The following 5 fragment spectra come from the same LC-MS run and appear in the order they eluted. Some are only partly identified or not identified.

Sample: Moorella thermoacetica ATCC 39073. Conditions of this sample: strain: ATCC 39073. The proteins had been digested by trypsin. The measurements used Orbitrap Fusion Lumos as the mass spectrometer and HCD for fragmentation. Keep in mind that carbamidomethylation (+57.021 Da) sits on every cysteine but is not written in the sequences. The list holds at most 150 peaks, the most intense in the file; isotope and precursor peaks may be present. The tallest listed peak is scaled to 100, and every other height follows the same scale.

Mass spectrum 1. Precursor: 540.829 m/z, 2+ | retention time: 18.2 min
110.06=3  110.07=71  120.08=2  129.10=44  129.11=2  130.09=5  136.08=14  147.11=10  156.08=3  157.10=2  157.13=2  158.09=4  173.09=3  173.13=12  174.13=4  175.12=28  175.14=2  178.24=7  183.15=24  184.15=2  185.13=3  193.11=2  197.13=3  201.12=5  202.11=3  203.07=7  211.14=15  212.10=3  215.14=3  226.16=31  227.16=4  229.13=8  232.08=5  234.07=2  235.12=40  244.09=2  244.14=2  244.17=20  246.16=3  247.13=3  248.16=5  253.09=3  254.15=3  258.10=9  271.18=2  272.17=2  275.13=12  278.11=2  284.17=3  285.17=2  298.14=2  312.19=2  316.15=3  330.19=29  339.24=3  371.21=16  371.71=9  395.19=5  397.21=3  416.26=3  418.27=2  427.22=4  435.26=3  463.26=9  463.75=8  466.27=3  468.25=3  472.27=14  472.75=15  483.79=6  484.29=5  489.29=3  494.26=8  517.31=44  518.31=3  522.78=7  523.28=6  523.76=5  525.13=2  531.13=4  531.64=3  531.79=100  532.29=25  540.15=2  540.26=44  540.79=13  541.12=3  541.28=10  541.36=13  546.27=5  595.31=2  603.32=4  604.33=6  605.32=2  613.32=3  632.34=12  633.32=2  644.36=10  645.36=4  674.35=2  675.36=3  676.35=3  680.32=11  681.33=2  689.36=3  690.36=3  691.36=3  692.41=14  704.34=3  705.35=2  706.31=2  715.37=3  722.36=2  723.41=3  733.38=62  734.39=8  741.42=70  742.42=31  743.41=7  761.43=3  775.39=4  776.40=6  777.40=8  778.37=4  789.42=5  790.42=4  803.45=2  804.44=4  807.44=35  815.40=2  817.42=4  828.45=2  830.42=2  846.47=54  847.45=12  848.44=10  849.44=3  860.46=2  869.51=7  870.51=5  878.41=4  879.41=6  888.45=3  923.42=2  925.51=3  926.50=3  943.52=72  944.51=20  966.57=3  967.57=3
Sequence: IPKPPEAVTK selected as M+1 - secure
Fragment annotation:
m/z 741.42: y7
m/z 129.10: y1-H2O
m/z 742.42: y7 M+1
m/z 183.15: a2
m/z 371.21: y7++
m/z 211.14: b2
m/z 147.11: y1
m/z 644.36: y6
m/z 371.71: y7++ M+1
m/z 869.51: y8
m/z 483.79: y9++
m/z 130.09: y1-NH3
m/z 870.51: y8 M+1
m/z 248.16: y2
m/z 484.29: y9++ M+1
m/z 645.36: y6 M+1
m/z 967.57: y9 M+1
m/z 966.57: y9
m/z 723.41: y7-H2O
m/z 435.26: y8++
m/z 339.24: b3
m/z 418.27: y4
m/z 184.15: a2 M+1

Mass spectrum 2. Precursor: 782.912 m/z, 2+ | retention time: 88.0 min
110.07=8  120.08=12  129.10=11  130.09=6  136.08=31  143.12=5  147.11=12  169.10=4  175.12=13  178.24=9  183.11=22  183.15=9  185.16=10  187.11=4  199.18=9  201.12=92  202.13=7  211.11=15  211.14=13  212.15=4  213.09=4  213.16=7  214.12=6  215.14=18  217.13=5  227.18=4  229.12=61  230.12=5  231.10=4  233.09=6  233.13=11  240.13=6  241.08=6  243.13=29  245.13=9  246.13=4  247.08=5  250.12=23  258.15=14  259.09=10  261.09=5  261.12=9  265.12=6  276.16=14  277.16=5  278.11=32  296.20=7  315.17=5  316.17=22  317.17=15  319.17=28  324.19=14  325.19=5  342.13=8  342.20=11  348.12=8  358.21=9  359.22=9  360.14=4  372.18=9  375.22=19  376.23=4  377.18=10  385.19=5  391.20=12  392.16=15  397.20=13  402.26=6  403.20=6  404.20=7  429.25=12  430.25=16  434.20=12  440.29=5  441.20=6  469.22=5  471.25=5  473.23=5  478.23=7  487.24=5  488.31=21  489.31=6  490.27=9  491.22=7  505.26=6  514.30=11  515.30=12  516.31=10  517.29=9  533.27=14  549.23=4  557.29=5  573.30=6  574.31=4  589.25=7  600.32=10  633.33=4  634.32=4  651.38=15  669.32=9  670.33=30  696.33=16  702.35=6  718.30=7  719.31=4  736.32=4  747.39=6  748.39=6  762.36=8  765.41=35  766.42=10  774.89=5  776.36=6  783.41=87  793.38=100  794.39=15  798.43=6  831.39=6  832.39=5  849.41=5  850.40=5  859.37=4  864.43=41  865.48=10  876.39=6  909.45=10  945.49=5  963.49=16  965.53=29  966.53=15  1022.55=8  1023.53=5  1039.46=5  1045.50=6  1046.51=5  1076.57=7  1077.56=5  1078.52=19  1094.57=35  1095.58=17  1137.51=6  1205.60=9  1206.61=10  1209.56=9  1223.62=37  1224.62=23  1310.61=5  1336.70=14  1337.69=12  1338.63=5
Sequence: EVIEETVNYLVEK - secure
Peptide ends: one end was not made by the enzyme
Fragment annotation:
m/z 201.12: a2
m/z 229.12: b2
m/z 1223.62: y10
m/z 765.41: y6
m/z 1094.57: y9
m/z 136.08: immonium Y
m/z 965.53: y8
m/z 1224.62: y10 M+1
m/z 488.31: y4
m/z 375.22: y3
m/z 1095.58: y9 M+1
m/z 211.11: b2-H2O
m/z 651.38: y5
m/z 966.53: y8 M+1
m/z 324.19: b3-H2O
m/z 1336.70: y11
m/z 276.16: y2
m/z 258.15: y2-H2O
m/z 391.20: int NYL
m/z 147.11: y1
m/z 342.20: b3
m/z 129.10: y1-H2O
m/z 1206.61: y10-H2O M+1
m/z 766.42: y6 M+1
m/z 377.18: int VNY
m/z 372.18: int IEE
m/z 490.27: int VNYL
m/z 1205.60: y10-H2O
m/z 342.13: int EET-H2O
m/z 202.13: a2 M+1
m/z 1076.57: y9-H2O
m/z 478.23: int TVNY
m/z 130.09: y1-NH3
m/z 471.25: b4
m/z 315.17: int TVN
m/z 230.12: b2 M+1
m/z 376.23: int YLV
m/z 360.14: int EET

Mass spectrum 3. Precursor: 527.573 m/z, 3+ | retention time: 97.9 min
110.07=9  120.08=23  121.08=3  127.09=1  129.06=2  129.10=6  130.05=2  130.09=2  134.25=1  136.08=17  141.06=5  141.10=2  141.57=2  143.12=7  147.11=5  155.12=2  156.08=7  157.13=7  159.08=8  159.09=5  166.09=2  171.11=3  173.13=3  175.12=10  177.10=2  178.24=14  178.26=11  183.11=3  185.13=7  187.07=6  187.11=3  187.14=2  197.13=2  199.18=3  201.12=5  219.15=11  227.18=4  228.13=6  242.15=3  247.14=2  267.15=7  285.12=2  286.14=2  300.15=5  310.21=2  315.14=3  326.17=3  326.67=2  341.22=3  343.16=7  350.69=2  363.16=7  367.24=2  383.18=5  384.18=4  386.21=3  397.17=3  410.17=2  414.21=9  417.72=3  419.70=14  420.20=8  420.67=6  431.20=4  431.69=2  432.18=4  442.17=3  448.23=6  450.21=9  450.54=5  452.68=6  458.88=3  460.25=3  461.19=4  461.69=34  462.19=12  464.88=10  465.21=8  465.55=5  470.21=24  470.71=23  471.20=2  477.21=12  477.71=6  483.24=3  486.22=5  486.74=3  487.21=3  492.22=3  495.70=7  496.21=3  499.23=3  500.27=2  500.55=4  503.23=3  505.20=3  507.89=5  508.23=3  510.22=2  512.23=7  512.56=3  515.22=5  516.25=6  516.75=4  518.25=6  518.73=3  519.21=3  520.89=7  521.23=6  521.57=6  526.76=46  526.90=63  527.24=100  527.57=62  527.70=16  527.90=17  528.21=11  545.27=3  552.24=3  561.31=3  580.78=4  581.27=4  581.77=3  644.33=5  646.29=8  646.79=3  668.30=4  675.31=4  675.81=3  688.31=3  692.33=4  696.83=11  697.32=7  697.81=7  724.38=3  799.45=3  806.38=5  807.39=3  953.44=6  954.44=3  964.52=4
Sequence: no confident match

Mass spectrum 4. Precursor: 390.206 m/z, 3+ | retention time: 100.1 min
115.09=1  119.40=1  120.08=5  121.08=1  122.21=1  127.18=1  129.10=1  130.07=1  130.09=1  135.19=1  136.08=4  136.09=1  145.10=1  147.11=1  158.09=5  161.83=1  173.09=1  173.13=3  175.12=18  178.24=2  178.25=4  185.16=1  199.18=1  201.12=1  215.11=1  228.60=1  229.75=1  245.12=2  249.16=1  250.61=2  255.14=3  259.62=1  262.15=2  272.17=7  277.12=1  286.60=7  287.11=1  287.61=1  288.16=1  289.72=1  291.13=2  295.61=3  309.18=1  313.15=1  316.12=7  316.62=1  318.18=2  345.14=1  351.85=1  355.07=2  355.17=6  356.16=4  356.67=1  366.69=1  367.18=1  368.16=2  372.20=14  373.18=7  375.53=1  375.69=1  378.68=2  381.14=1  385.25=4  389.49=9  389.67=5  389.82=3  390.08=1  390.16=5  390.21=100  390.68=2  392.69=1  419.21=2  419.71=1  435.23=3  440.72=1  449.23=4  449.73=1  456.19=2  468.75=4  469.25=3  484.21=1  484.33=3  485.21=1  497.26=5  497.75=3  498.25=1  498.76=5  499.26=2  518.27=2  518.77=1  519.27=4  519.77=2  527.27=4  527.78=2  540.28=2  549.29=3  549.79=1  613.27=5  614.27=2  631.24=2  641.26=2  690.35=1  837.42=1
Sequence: ATVFDLVLPR plus a calcium ion in place of two protons (+37.947 Da), site not determined - probable
Fragment annotation:
m/z 175.12: y1
m/z 272.17: y2
m/z 120.08: immonium F
m/z 498.76: y8++
m/z 158.09: y1-NH3
m/z 449.23: y7++
m/z 385.25: y3
m/z 549.29: y9++
m/z 484.33: y4
m/z 255.14: y2-NH3
m/z 540.28: y9-H2O++
m/z 499.26: y8++ M+1
m/z 549.79: y9++ M+1
m/z 440.72: y7-NH3++
m/z 145.10: a2
m/z 366.69: y6-H2O++
m/z 375.69: y6++
m/z 367.18: y6-NH3++
m/z 449.73: y7++ M+1
m/z 173.09: b2
m/z 121.08: immonium F M+1

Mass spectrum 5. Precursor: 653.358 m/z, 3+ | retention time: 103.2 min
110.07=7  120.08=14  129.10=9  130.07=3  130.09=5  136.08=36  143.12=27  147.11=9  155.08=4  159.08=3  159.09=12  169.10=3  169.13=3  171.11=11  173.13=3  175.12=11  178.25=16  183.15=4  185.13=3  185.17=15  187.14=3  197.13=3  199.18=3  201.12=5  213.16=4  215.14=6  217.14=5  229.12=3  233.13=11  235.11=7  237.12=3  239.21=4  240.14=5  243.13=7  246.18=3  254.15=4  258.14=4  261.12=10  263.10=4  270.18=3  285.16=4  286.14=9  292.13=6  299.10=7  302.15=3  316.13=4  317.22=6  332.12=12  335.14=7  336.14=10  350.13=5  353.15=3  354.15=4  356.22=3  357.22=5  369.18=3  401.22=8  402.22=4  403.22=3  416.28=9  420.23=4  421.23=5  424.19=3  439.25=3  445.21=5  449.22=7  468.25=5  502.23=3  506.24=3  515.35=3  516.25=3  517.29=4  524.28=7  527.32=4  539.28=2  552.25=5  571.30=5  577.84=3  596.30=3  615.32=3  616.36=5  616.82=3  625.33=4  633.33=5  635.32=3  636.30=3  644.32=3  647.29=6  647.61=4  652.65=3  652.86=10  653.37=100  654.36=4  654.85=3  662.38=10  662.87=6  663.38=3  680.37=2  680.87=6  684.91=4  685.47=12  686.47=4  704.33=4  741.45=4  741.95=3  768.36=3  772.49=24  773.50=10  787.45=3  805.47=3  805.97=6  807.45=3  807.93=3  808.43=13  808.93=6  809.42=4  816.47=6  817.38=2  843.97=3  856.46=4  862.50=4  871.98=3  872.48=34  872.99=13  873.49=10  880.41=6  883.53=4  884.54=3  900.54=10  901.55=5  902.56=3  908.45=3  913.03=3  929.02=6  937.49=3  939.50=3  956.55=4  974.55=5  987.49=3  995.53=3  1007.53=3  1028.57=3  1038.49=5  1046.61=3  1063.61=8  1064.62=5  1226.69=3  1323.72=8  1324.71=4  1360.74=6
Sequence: AVDFSLPYYQSGLVVAVK selected as M+2 - secure
Fragment annotation:
m/z 136.08: immonium Y
m/z 143.12: a2
m/z 772.49: y8
m/z 120.08: immonium F
m/z 685.47: y7
m/z 332.12: int DFS-H2O
m/z 171.11: b2
m/z 900.54: y9
m/z 662.38: y12++
m/z 773.50: y8 M+1
m/z 286.14: b3
m/z 416.28: y4
m/z 147.11: y1
m/z 129.10: y1-H2O
m/z 1323.72: y12
m/z 1063.61: y10
m/z 317.22: y3
m/z 662.87: y12++ M+1
m/z 357.22: int SGLV
m/z 1038.49: b9-H2O
m/z 1064.62: y10 M+1
m/z 130.09: y1-NH3
m/z 350.13: int DFS
m/z 901.55: y9 M+1
m/z 633.33: b6
m/z 883.53: y9-NH3
m/z 686.47: y7 M+1
m/z 258.14: a3
m/z 1226.69: y11
m/z 424.19: int PYY
m/z 884.54: y9-NH3 M+1
m/z 246.18: y2
m/z 270.18: int GLV
m/z 615.32: b6-H2O
m/z 515.35: y5
m/z 902.56: y9 M+2
m/z 502.23: b5-H2O